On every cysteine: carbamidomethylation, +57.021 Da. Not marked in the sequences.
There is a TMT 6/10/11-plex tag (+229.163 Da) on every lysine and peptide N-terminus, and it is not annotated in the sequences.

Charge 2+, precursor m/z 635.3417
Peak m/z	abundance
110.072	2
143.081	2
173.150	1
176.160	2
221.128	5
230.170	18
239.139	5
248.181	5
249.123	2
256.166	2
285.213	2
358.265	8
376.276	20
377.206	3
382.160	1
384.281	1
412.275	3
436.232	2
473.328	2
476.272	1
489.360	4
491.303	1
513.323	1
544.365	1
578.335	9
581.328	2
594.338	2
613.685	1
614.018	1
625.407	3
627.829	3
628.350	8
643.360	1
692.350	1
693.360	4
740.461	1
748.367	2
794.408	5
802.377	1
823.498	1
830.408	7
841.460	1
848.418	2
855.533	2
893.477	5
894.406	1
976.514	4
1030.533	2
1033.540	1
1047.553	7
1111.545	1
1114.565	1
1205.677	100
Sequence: M(ox)VTDSDK
Confidence: confident
PTMs: oxidation on M1; Error: +0.0 ppm; Matched intensity: 35%; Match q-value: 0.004
Fragment matches: y1+ 376.28, y2+ 491.30, y3+ 578.34, y4+ 693.36, y5+ 794.41, y6+ 893.48, b1+ 377.21, b2+ 476.27, b4+ 692.35, b6+ 894.41, y1-H2O+ 358.27, b2-CH4SO+ 412.28, b3-CH4SO+ 513.32, b4-CH4SO+ 628.35, b6-CH4SO+ 830.41, cleaved tag 230.17

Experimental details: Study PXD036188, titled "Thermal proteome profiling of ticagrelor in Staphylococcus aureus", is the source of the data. The origin of the sample is Staphylococcus aureus. Protease for the digest: trypsin. Instrument | Q Exactive.